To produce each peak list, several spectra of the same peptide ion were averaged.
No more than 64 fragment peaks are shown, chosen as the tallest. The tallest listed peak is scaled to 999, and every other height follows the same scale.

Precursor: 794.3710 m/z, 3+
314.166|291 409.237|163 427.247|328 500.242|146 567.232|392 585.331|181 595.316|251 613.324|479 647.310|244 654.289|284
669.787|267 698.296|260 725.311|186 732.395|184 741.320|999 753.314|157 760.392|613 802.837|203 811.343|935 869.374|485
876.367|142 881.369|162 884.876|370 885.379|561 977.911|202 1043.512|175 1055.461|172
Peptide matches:
#1 EIALWFPEGPADWQSSQHPW	0.99
Elemental formula: C113H149N27O31 | Monoisotopic mass: 2380.0913 Da | Share of listed intensity explained: 90% | Cleavages seen: 10 of 19 | Taxon: Zea mays | Residues the ladder does not order: E1-A3, P7-E8, P10-D12, S16-W20
Peak annotations:
654.289  y5
741.320  y6 +S
869.374  y7 +Q
1055.461  y8 +W
669.787  y11++ +PAD
698.296  y12++ +G
811.343  y14++ +PE
884.876  y15++ +F
977.911  y16++ +W
314.166  b3 +EIA
427.247  b4 +L
613.324  b5 +W
760.392  b6 +F
1043.512  b9 +PEG
802.837  y14-NH3++
876.367  y15-NH3++
409.237  b4-H2O
595.316  b5-H2O
585.331  a5
732.395  a6
567.232  PEGPAD internal
885.379  y15++ iso1

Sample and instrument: The specimen is from Zea mays. Precursor fragmentation: CID.